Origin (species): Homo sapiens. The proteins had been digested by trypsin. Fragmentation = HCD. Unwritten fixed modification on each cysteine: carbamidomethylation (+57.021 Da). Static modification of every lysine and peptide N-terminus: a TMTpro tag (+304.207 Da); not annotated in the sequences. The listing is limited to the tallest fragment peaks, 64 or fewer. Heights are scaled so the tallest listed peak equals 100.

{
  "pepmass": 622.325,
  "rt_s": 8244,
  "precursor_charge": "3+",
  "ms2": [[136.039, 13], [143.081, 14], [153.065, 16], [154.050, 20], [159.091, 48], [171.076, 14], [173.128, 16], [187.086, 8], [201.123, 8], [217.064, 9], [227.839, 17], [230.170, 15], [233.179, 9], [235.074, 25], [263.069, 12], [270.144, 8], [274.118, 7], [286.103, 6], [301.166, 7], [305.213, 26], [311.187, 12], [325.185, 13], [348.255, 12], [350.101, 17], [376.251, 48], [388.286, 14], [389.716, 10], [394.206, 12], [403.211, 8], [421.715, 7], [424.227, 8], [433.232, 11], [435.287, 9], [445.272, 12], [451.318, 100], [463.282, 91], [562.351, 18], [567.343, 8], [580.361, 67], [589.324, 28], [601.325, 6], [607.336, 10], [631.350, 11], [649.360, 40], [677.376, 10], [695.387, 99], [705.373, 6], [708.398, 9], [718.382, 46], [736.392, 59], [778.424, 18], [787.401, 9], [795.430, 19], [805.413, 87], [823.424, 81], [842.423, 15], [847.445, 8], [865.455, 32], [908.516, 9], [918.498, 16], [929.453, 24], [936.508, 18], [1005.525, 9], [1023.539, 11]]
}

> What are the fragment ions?
451.318: y1
695.387: y3
463.282: b2
805.413: b5-H2O
823.424: b5
580.361: y2
736.392: b4
159.091: W immonium
376.251: b1
718.382: b4-H2O
649.360: b3
865.455: y5-CH4SO
305.213: cleaved tag
235.074: internal-SM(ox)
929.453: y5
795.430: a5
778.424: y4-CH4SO
562.351: y2-H2O
936.508: b6
350.101: internal-SM(ox)D
918.498: b6-H2O
173.128: internal-SL-CO
842.423: y4
348.255: a1
263.069: internal-M(ox)D
445.272: b2-H2O
1023.539: b7
631.350: b3-H2O
389.716: y4-CH4SO²⁺
677.376: y3-H2O
708.398: a4
908.516: a6
217.064: internal-SM(ox)-H2O
435.287: a2
1005.525: b7-H2O
201.123: internal-SL
421.715: y4²⁺
274.118: internal-SW

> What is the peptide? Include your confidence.
ASWSSLSM(ox)DEK
Assignment confidence: 99%

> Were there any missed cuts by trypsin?
No, none.

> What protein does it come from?
Cytochrome c oxidase subunit 4 isoform 1, mitochondrial (COX4I1, P13073), residues 68 to 78.